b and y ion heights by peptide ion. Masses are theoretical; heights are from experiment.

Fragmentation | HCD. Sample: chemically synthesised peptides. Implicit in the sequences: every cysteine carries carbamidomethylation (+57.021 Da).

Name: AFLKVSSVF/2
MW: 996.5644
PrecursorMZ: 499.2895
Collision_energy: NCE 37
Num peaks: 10
166.0863 100 y1
219.1128 25 b2
265.1547 5 y2
332.1969 11 b3
460.2918 5 b4
559.3602 15 b5
646.3923 5 b6
666.3821 4 y6
733.4243 9 b7
779.4662 4 y7

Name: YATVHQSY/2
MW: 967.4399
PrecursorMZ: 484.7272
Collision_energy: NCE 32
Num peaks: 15
182.0812 59 y1
235.1077 66 b2
269.1132 21 y2
336.1554 9 b3
350.6743 2 b6²⁺
367.6770 2 y6²⁺
394.1903 9 b7²⁺
397.1718 18 y3
534.2307 100 y4
572.2827 8 b5
633.2991 15 y5
700.3413 5 b6
734.3468 56 y6
787.3734 22 b7
805.3839 44 y7

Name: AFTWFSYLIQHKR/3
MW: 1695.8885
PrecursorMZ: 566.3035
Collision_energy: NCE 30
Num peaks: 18
175.1190 20 y1
219.1128 30 b2
303.2139 6 y2
320.1605 12 b3
341.2114 3 y5²⁺
397.7534 4 y6²⁺
440.2728 16 y3
479.2851 11 y7²⁺
522.8011 41 y8²⁺
568.3314 32 y4
596.3353 100 y9²⁺
681.4155 27 y5
689.3749 50 y10²⁺
739.8988 91 y11²⁺
794.4995 14 y6
957.5629 16 y7
1044.5948 30 y8
1191.6633 20 y9

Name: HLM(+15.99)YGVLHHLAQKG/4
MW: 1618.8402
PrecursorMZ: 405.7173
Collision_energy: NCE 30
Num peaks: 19
199.5965 14 b3²⁺
204.1343 30 y2
251.1503 100 b2
301.8435 11 y8³⁺
309.6389 12 b5²⁺
327.1901 18 y6²⁺
395.7196 56 y7²⁺
398.1856 77 b3
403.2299 20 y4
452.2616 47 y8²⁺
501.7958 19 y9²⁺
516.3140 22 y5
530.3065 27 y10²⁺
561.2490 21 b4
618.2704 29 b5
653.3729 39 y6
717.3389 5 b6
790.4318 14 y7
903.5159 7 y8

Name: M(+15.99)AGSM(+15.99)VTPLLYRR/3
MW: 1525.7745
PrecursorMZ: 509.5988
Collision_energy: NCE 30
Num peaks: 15
175.1190 18 y1
219.0798 26 b2
276.1013 3 b3
363.1333 1 b4
409.2558 20 y6²⁺
459.7796 31 y7²⁺
494.2834 3 y3
509.3138 55 y8²⁺
582.8315 18 y9²⁺
607.3674 3 y4
626.3475 27 y10²⁺
654.8583 100 y11²⁺
690.3768 40 y12²⁺
817.5043 8 y6
918.5519 2 y7

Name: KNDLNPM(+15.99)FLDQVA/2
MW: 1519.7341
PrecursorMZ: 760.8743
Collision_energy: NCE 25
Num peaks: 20
189.1234 23 y2
317.1819 6 y3
358.1721 4 b3
415.1973 10 b7²⁺
432.2089 6 y4
471.2562 18 b4
488.7315 14 b8²⁺
545.2735 18 b9²⁺
585.2991 68 b5
602.7870 24 b10²⁺
666.8163 62 b11²⁺
692.3614 4 y6
716.3505 100 b12²⁺
829.3873 20 b7
936.4495 40 y8
976.4557 25 b8
1050.4924 5 y9
1089.5398 32 b9
1204.5667 20 b10
1332.6252 21 b11

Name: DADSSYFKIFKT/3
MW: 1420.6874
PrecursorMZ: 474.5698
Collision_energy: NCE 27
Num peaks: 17
120.0655 10 y1
187.0713 47 b2
248.1605 14 y2
302.0983 6 b3
318.7076 3 y5²⁺
392.2418 4 y6²⁺
395.2289 9 y3
473.7735 13 y7²⁺
508.3130 9 y4
517.2895 20 y8²⁺
560.8055 46 y9²⁺
618.3190 100 y10²⁺
636.4079 10 y5
653.8375 9 y11²⁺
783.4763 15 y6
946.5397 6 y7
1033.5717 5 y8